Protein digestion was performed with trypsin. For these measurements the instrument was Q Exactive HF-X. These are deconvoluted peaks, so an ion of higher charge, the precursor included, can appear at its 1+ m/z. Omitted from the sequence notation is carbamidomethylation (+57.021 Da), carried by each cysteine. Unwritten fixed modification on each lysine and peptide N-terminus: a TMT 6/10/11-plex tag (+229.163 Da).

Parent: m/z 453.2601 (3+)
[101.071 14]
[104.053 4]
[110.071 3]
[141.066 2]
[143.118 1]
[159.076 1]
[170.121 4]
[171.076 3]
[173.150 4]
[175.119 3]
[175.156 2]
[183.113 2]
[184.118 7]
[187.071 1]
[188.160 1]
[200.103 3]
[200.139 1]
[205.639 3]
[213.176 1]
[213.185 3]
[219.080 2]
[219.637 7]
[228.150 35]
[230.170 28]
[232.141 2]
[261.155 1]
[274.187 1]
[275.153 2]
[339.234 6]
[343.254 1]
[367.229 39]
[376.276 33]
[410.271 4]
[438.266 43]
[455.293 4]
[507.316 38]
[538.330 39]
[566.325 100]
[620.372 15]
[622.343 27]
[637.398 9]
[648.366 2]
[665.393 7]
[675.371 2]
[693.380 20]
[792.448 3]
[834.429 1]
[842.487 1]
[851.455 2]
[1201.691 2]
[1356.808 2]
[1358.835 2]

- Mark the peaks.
  101.071  imm. Q
104.053  imm. M
110.071  imm. H
159.076  internal-AD-CO
184.118  b1++
187.071  internal-AD
200.103  internal-AQ
219.637  b2++
230.170  whole tag
275.153  b3-NH3++
339.234  a1
367.229  b1
376.276  y1
410.271  a2
438.266  b2
507.316  y2
538.330  a3
566.325  b3
622.343  y3
637.398  a4
648.366  b4-NH3
665.393  b4
675.371  y4-H2O
693.380  y4
792.448  y5
834.429  b6-NH3
851.455  b6

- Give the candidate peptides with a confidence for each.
  HAQVADMK
Est. probability: 99%
Runners-up: none close

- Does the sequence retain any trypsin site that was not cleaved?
  It has none.